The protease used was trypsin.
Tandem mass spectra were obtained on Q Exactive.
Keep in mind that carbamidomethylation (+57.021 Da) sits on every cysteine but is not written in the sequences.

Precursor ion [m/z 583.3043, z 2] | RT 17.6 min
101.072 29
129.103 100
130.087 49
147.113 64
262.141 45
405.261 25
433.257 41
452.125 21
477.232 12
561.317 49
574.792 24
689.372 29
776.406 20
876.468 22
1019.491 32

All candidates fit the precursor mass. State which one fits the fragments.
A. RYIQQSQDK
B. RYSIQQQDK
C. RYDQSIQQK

Answer: A
Matched ions (b and y): 8 for A, 4 for B and 2 for C.

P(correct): 99%
Peak labels: 129.10 = y1-H2O, 147.11 = y1, 561.32 = b4, 130.09 = y1-NH3, 262.14 = y2, 433.26 = b3, 1019.49 = b8, 689.37 = b5, 101.07 = immonium Q, 405.26 = a3, 574.79 = p-NH3(2+), 776.41 = b6, 477.23 = y4